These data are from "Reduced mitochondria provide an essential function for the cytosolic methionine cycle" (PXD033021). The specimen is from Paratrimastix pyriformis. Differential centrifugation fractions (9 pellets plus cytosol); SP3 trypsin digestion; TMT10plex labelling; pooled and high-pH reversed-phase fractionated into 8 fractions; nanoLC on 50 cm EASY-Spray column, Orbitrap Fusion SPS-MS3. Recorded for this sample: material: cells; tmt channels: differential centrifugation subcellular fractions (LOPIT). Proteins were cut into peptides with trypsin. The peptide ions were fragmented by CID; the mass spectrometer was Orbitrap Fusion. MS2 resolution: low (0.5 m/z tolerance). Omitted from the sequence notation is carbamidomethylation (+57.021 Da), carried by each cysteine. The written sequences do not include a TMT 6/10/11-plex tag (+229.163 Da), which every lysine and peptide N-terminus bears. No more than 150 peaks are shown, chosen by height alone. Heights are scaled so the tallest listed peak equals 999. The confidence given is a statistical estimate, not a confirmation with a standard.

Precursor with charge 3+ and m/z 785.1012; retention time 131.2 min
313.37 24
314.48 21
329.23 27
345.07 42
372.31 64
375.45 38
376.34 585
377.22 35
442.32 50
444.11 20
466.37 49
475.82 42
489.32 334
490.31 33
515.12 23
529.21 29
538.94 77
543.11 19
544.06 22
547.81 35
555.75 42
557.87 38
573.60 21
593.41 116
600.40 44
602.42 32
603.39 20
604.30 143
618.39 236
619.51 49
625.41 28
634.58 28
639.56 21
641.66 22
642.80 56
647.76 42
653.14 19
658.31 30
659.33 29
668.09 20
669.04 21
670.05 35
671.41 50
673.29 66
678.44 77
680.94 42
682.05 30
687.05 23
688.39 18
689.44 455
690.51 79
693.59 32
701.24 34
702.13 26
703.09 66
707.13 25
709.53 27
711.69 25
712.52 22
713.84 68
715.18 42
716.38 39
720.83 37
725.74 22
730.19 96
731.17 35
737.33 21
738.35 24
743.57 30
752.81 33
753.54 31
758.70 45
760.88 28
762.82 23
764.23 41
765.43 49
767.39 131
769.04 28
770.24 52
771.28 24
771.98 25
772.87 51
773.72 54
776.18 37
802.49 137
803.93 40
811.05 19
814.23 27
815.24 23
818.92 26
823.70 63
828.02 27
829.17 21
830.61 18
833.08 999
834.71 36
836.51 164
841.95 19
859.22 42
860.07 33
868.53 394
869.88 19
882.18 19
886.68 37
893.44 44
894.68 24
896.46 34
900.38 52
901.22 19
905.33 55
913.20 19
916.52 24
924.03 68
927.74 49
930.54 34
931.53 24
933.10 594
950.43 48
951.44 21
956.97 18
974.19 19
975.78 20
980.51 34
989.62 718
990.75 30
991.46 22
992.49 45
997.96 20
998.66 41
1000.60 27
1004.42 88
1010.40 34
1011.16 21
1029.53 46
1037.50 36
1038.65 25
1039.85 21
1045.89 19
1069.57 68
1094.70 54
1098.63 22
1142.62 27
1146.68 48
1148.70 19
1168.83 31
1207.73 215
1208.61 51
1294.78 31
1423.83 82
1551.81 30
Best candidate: VLCAYGGSGISEQIAELK (99%)
Modified residues: only the fixed ones
Formula: C98[13C]8H175N23[15N]2O32S
Precursor mass error: +2.2 ppm
Matched intensity: 61%
Backbone bonds with an ion: 17 of 17
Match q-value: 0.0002
Taxon: Paratrimastix pyriformis
Measured neutral mass: 2352.282 Da
Ion assignments: b1 at 329.23, y1 at 376.34, y1 iso1 at 377.22, b2 at 442.32, y2 at 489.32, y2 iso1 at 490.31, b3 at 602.42, b10²⁺ at 604.30, y3 at 618.39, y3 iso1 at 619.51, b4 at 673.29, y4 at 689.44, y4 iso1 at 690.51, b13-H2O²⁺ at 767.39, y5 at 802.49, b14²⁺ at 833.08, b5 at 836.51, b15²⁺ at 868.53, b6 at 893.44, y6 at 930.54, y6 iso1 at 931.53, b16²⁺ at 933.10, b7 at 950.43, b7 iso1 at 951.44, b17²⁺ at 989.62, y17-H2O²⁺ or y17-NH3²⁺ at 1004.42, b8 at 1037.50, b8 iso1 at 1038.65, b9 at 1094.70, y8 at 1146.68, b10 at 1207.73, b10 iso1 at 1208.61, b11 at 1294.78, b12 at 1423.83, b13 at 1551.81